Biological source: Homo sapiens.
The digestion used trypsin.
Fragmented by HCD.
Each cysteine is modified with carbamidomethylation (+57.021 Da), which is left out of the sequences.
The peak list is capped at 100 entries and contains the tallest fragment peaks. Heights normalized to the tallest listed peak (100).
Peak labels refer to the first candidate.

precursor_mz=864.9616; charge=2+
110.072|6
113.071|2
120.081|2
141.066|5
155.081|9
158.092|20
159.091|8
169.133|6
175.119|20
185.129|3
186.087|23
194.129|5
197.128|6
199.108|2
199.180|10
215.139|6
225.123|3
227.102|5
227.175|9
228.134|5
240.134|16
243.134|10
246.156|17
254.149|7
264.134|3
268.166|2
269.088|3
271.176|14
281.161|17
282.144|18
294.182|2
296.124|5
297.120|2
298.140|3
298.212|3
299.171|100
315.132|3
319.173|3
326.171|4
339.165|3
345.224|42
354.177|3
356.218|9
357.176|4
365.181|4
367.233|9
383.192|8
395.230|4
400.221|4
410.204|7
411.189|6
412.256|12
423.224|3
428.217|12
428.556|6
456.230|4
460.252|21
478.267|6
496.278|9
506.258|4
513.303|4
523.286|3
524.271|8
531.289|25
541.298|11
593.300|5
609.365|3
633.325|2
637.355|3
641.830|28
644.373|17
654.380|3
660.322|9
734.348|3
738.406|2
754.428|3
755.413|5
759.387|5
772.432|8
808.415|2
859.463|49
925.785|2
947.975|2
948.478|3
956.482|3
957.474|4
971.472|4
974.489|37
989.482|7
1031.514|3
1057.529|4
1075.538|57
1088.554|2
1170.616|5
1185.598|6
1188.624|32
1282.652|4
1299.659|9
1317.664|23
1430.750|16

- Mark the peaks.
  m/z 175.119: y1+ +R
m/z 246.156: y2+ +A
m/z 345.224: y3+ +V
m/z 460.252: y4+ +D
m/z 531.289: y5+ +A
m/z 644.373: y6+ +I
m/z 772.432: y7+ +Q
m/z 859.463: y8+ +S
m/z 974.489: y9+ +D
m/z 1075.538: y10+ +T
m/z 1188.624: y11+ +L
m/z 1317.664: y12+ +Q[Deamidated]
m/z 1430.750: y13+ +L
m/z 186.087: b2+ +NA
m/z 299.171: b3+ +L
m/z 412.256: b4+ +L
m/z 541.298: b5+ +Q[Deamidated]
m/z 654.380: b6+ +L
m/z 754.428: y7-H2O+
m/z 956.482: y9-H2O+
m/z 1057.529: y10-H2O+
m/z 1170.616: y11-H2O+
m/z 1299.659: y12-H2O+
m/z 281.161: b3-H2O+
m/z 282.144: b3-NH3+
m/z 395.230: b4-NH3+
m/z 523.286: b5-H2O+
m/z 524.271: b5-NH3+
m/z 637.355: b6-NH3+
m/z 738.406: b7-NH3+
m/z 158.092: a2+
m/z 271.176: a3+
m/z 513.303: a5+
m/z 185.129: int(AL)
m/z 197.128: int(LT-H2O)
m/z 199.180: int(LL-CO)
m/z 215.139: int(LT)
m/z 227.175: int(LL)
m/z 243.134: int(LQ[Deamidated])
m/z 298.212: int(ALL)
m/z 356.218: int(LLQ[Deamidated])
m/z 357.176: int(ADVA)
m/z 400.221: int(SQIA)
m/z 428.217: int(QIAD)

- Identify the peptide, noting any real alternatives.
  NALLQ[Deamidated]LTDSQIADVAR
How sure: 0.99
Other possibilities: none in contention

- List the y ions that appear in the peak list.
  y1, y2, y3, y4, y5, y6, y7, y8, y9, y10, y11, y12 and y13.

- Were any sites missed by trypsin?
  Zero.